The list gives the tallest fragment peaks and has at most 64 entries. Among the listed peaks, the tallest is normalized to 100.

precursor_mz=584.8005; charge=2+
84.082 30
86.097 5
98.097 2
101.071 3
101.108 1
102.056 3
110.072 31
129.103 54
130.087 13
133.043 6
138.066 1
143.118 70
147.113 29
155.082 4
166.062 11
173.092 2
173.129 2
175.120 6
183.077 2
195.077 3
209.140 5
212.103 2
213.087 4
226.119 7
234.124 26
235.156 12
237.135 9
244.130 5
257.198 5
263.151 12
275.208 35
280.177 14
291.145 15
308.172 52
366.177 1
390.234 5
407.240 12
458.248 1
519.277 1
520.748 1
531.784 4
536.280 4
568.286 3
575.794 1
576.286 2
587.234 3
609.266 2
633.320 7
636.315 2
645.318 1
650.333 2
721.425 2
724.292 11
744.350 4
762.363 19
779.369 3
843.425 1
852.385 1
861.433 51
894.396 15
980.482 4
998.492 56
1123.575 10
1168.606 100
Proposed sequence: [+57.0215]-LHVENEDKK, probability 0.85
Elemental formula: C49H81N15O18
Calculated monoisotopic mass: 1167.5884 Da
Share of listed intensity explained: 68%
Bonds covered: 8 of 8
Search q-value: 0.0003
Source protein: Coatomer subunit delta (Arcn1, Q5XJY5)
Species: Mus musculus
Neutral mass: 1167.586 Da
Fragment assignments:
84.082 30 imm(K-NH3)
86.097 5 imm(L/I)
98.097 2 unassigned
101.071 3 unassigned
101.108 1 imm(K)
102.056 3 imm(E)
110.072 31 imm(H)
129.103 54 y1-H2O+
130.087 13 y1-NH3+
133.043 6 unassigned
138.066 1 unassigned
143.118 70 a1+
147.113 29 y1+
155.082 4 unassigned
166.062 11 unassigned
173.092 2 unassigned
173.129 2 unassigned
175.120 6 unassigned
183.077 2 unassigned
195.077 3 unassigned
209.140 5 HV-CO internal
212.103 2 unassigned
213.087 4 unassigned
226.119 7 unassigned
234.124 26 unassigned
235.156 12 unassigned
237.135 9 HV internal
244.130 5 DK internal
257.198 5 y2-H2O+
263.151 12 unassigned
275.208 35 y2+
280.177 14 a2+
291.145 15 unassigned
308.172 52 b2+
366.177 1 HVE internal
390.234 5 y3+
407.240 12 b3+
458.248 1 unassigned
519.277 1 y4+
520.748 1 unassigned
531.784 4 unassigned
536.280 4 b4+
568.286 3 unassigned
575.794 1 precursor-H2O++
576.286 2 precursor-NH3++
587.234 3 unassigned
609.266 2 unassigned
633.320 7 y5+
636.315 2 unassigned
645.318 1 unassigned
650.333 2 b5+
721.425 2 unassigned
724.292 11 unassigned
744.350 4 y6-H2O+
762.363 19 y6+
779.369 3 b6+
843.425 1 y7-H2O+
852.385 1 unassigned
861.433 51 y7+
894.396 15 b7+
980.482 4 y8-H2O+
998.492 56 y8+
1123.575 10 unassigned
1168.606 100 unassigned

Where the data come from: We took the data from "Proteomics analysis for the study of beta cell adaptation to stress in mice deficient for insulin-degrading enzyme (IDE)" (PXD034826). Sample species: Mus musculus. Sample details: strain: NOD; material: pancreatic islets. Proteins were subjected to digestion with trypsin. Spectra from timsTOF. Processing: isotope clusters collapsed and converted to charge 1; other peaks left as measured.